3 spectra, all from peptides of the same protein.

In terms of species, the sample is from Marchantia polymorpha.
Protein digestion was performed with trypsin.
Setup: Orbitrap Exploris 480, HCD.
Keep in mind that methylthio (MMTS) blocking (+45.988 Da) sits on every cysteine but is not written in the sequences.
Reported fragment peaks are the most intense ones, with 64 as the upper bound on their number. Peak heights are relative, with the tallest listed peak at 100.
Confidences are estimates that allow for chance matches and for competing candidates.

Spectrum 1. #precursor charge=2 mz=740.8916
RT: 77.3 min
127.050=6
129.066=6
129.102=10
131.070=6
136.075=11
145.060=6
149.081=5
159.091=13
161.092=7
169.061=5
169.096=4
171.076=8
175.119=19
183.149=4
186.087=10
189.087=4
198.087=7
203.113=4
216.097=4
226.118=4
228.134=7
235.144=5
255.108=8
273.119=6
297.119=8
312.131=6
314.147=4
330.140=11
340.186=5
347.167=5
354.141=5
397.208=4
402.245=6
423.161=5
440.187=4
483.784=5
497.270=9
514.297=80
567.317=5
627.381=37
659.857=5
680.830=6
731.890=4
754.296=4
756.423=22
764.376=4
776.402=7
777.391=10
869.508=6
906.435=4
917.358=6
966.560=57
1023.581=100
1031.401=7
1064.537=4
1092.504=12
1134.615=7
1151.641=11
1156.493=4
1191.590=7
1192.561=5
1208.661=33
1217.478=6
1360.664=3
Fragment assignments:
| m/z | ion |
|---|---|
| 175.119 | y1 +R |
| 514.297 | y4 +PLE |
| 627.381 | y5 +I |
| 756.423 | y6 +E |
| 869.508 | y7 +L |
| 966.560 | y8 +P |
| 483.784 | y8++ |
| 1023.581 | y9 +G |
| 1151.641 | y10 +Q |
| 1208.661 | y11 +G |
| 145.060 | b2 +GS |
| 273.119 | b3 +Q |
| 330.140 | b4 +G |
| 1064.537 | b11 |
| 497.270 | y4-NH3 |
| 1134.615 | y10-NH3 |
| 567.317 | y10-H2O++ |
| 659.857 | y12-H2O++ |
| 127.050 | b2-H2O |
| 255.108 | b3-H2O |
| 312.131 | b4-H2O |
| 440.187 | b5-H2O |
| 731.890 | prec-H2O++ |
| 186.087 | int(QG) |
| 198.087 | int(SQ-H2O) |
| 216.097 | int(SQ) |
| 314.147 | int(QGQ) |
| 340.186 | int(PLE) |
| 397.208 | int(GPLE) |
First choice: GSQGQGPLEIPLER
Conf.: 0.99
Next best: none

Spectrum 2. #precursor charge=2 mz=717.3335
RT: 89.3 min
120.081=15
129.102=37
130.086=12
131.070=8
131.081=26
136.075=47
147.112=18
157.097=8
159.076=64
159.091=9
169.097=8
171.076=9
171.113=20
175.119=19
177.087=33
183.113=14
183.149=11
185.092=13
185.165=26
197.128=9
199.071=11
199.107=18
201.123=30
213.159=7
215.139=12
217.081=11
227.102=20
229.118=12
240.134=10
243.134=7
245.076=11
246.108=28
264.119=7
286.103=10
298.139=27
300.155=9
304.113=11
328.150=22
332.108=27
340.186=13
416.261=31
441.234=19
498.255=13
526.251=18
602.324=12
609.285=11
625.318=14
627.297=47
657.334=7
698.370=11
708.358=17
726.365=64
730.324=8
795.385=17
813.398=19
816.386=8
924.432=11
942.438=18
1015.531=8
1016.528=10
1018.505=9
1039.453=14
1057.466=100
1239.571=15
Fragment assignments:
| m/z | ion |
|---|---|
| 177.087 | y2 +AS |
| 264.119 | y3 +S |
| 199.107 | b2 +TP |
| 328.150 | b3 +E |
| 441.234 | b4 +L |
| 498.255 | b5 +G |
| 627.297 | b6 +E |
| 726.365 | b7 +V |
| 813.398 | b8 +S |
| 942.438 | b9 +E |
| 1057.466 | b10 +D |
| 159.076 | y2-H2O |
| 246.108 | y3-H2O |
| 609.285 | b6-H2O |
| 708.358 | b7-H2O |
| 795.385 | b8-H2O |
| 924.432 | b9-H2O |
| 1039.453 | b10-H2O |
| 1239.571 | b12-H2O |
| 171.113 | a2 |
| 300.155 | a3 |
| 698.370 | a7 |
| 183.113 | int(LS-H2O) |
| 199.071 | int(SE-H2O) |
| 201.123 | int(LS) |
| 215.139 | int(EL-CO) |
| 217.081 | int(SE) |
| 227.102 | int(PE) |
| 229.118 | int(EV) |
| 243.134 | int(EL) |
| 245.076 | int(ED) |
| 332.108 | int(SED) |
| 340.186 | int(PEL) |
| 526.251 | int(PELGE) |
| 625.318 | int(PELGEV) |
First choice: TPELGEVSEDLSAS
Conf.: 0.99
Next best: none

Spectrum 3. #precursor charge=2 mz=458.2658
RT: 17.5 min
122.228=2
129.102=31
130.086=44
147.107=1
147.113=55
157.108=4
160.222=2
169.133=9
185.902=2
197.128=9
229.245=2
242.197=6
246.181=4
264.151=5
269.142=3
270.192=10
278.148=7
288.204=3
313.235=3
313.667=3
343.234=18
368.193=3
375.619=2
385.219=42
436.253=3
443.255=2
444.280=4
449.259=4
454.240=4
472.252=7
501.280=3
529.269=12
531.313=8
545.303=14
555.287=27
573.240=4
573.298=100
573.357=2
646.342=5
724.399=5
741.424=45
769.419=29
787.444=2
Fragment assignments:
| m/z | ion |
|---|---|
| 147.113 | y1 +K |
| 246.181 | y2 +V |
| 343.234 | y3 +P |
| 444.280 | y4 +T |
| 531.313 | y5 +S |
| 646.342 | y6 +N[+0.9840] |
| 270.192 | b2 +RI |
| 385.219 | b3 +N[+0.9840] |
| 472.252 | b4 +S |
| 573.298 | b5 +T |
| 769.419 | b7 +PV |
| 129.102 | y1-H2O |
| 130.086 | y1-NH3 |
| 368.193 | b3-NH3 |
| 454.240 | b4-H2O |
| 555.287 | b5-H2O |
| 278.148 | b5-H2O++ |
| 242.197 | a2 |
| 545.303 | a5 |
| 741.424 | a7 |
| 449.259 | prec-H2O++ |
| 169.133 | int(PV-CO) |
| 197.128 | int(PV) |
First choice: RIN[+0.9840]STPVK
Conf.: 0.99
Next best: none

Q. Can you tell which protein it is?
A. C2H2-type domain-containing protein (AXG93_2294s1380, A0A176WEI8).

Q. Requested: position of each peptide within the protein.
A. RINSTPVK (382-389), TPELGEVSEDLSAS (533-546), GSQGQGPLEIPLER (713-726).

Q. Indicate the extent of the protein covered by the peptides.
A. 36 of its 1153 residues (3%).